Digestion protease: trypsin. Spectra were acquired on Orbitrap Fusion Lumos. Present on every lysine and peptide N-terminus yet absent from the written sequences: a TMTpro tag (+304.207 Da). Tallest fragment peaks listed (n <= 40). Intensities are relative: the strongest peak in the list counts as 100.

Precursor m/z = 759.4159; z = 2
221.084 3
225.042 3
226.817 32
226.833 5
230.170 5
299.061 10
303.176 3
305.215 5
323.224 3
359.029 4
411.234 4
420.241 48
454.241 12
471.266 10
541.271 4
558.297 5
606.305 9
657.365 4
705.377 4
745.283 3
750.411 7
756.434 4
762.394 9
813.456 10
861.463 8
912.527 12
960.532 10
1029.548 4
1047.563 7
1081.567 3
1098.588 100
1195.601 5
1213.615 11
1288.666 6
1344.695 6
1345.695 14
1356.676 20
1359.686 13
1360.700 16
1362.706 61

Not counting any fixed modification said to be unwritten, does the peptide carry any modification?
Yes, this peptide carries deamidation on N1.

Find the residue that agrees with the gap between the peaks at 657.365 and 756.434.
The step is 99.069; valine (V) has residue mass 99.068 and matches it.

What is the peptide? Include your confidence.
- N(deam)GEVGVVSPAQR | 99%

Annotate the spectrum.
303.176 y2+, 471.266 y4+, 558.297 y5+, 657.365 y6+, 756.434 y7+, 813.456 y8+, 912.527 y9+, 1098.588 y11+, 420.241 b1+, 606.305 b3+, 705.377 b4+, 762.394 b5+, 861.463 b6+, 960.532 b7+, 1047.563 b8+, 454.241 y4-NH3+, 541.271 y5-NH3+, 1081.567 y11-NH3+, 1029.548 b8-H2O+, 750.411 parent-H2O++, 305.215 intact tag

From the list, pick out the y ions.
y2, y4, y5, y6, y7, y8, y9 and y11.